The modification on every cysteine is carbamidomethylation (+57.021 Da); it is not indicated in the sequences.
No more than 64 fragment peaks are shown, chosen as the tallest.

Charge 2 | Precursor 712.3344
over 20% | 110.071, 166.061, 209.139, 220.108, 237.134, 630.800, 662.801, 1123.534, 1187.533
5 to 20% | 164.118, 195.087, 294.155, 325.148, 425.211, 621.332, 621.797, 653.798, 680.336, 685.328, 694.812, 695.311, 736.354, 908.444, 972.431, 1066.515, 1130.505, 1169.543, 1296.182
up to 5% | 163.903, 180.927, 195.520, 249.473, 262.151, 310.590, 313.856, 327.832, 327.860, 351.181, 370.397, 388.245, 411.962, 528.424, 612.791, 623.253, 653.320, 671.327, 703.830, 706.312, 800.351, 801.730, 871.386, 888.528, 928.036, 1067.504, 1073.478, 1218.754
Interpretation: VHGGTTADM(+15.99)IYSR, almost certain, 99%
Calculated monoisotopic mass: 1422.6562 Da
Precursor error: -1.3 ppm
Intensity explained: 74%
Backbone bonds with an ion: 10 of 12
Species: Homo sapiens
Labelled peaks: {"110.071": "imm(H)", "195.087": "int. HG", "209.139": "a(2)", "237.134": "b(2)", "262.151": "y(2)", "294.155": "b(3)", "351.181": "b(4)", "425.211": "y(3)", "621.332": "y(5)-CH4SO", "630.800": "y(12)-CH4SO 2+", "653.798": "y(12)-H2O 2+", "662.801": "y(12) 2+", "680.336": "parent-CH4SO 2+", "685.328": "y(5)", "703.830": "parent-NH3 2+", "736.354": "y(6)-CH4SO", "800.351": "y(6)", "871.386": "y(7)", "908.444": "y(8)-CH4SO", "972.431": "y(8)", "1066.515": "y(10)-CH4SO", "1073.478": "y(9)", "1123.534": "y(11)-CH4SO", "1130.505": "y(10)", "1169.543": "y(11)-H2O", "1187.533": "y(11)"}

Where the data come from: Organism(s): Homo sapiens. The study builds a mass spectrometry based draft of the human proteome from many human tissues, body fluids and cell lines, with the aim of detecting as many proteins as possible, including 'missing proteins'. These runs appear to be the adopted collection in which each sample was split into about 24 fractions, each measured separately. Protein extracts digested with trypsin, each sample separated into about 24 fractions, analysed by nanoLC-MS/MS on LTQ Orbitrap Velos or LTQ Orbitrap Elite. Proteins were digested with trypsin. Fragment ions were generated by HCD.